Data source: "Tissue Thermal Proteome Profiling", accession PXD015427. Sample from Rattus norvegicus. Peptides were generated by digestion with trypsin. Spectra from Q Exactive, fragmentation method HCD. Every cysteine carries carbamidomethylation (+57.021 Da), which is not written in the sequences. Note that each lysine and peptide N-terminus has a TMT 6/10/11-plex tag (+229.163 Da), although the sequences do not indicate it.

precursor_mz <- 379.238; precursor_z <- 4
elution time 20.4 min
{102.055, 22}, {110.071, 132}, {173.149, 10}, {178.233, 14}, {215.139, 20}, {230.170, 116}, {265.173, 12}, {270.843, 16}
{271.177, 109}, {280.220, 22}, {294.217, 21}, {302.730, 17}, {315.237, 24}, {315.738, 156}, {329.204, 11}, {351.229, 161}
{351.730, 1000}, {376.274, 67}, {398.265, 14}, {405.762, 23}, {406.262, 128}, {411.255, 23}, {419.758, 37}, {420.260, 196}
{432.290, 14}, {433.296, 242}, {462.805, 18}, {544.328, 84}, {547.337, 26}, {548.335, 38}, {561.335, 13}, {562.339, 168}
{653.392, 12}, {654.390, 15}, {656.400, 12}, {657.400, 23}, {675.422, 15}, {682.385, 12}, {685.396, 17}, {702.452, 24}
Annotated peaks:
b(2)²⁺: 351.730
y(2): 433.296
b(3)²⁺: 420.260
y(3): 562.339
immonium H: 110.071
whole tag: 230.170
y(3)-H2O: 544.328
y(1): 376.274
b(2): 702.452
b(3)-H2O²⁺: 411.255
immonium E: 102.055
b(1)²⁺: 294.217
y(4): 675.422
Best hit: KN[+0.9840]HLEGK
Confidence: near certain
Alternative assignments: none found
Modifications: deamidation on N2
Chemical formula: C59[13C]12H119N14[15N]3O18
Theoretical neutral mass: 1512.9233 Da
Share of listed intensity explained: 68%
Bonds covered: 6 of 6
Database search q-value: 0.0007
Source protein: Bifunctional phosphoribosylaminoimidazole carboxylase/phosphoribosylaminoimidazole succinocarboxamide synthetase (Paics, P51583)
Location: 47-53